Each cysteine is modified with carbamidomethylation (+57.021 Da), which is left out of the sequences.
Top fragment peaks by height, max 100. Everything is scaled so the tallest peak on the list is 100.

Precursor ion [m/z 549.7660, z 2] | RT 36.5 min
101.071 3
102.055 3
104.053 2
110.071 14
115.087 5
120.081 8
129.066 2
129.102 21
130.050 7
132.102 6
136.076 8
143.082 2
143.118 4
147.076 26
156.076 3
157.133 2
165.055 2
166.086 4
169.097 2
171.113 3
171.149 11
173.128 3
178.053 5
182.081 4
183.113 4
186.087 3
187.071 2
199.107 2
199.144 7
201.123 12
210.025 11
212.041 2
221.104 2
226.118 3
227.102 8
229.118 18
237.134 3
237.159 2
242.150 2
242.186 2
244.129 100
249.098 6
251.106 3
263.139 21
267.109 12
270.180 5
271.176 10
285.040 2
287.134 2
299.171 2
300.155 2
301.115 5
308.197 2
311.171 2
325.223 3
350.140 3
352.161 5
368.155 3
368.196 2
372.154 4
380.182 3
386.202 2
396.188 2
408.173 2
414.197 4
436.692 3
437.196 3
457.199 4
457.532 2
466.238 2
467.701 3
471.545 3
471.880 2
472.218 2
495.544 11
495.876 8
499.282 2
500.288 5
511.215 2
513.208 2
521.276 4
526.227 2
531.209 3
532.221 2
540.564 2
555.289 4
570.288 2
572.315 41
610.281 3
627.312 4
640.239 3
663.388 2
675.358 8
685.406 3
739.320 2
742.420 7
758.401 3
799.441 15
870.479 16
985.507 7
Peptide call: VVAANDGPMPQ (99%)
Mods: none; Theoretical neutral mass: 1097.5175 Da; Mass error: -0.1 ppm; Share of listed intensity explained: 31%; Backbone bonds with an ion: 6 of 10; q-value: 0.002; Source protein: Elongation factor Tu, mitochondrial (TUFM, P49411); Protein positions: 153-163; Protein's organism: Homo sapiens; Neutral mass: 1097.517 Da; Peptide ends: one end was not made by the enzyme
Fragment ions: Q immonium 101.071, M immonium 104.053, y1-H2O+ 129.066, y1-NH3+ 130.050, y1+ 147.076, a2+ 171.149, b2+ 199.144, y2-H2O+ 226.118, y2-NH3+ 227.102, int VAA 242.150, a3+ 242.186, y2+ 244.129, b3+ 270.180, int AND 301.115, int AAND 372.154, y4+ 472.218, b6+ 570.288, b7-NH3+ 610.281, b7+ 627.312

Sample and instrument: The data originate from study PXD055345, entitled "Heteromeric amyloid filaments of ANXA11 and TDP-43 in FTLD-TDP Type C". In terms of species, the sample is from Homo sapiens. The sample: material: prefrontal cortex, sarkosyl-insoluble filament extract; clinical group: FTLD-TDP type C; extract: sarkosyl-insoluble, chymotrypsin digest; fraction: 1. The digestion used chymotrypsin. The peptide ions were fragmented by HCD; the mass spectrometer was Q Exactive Plus.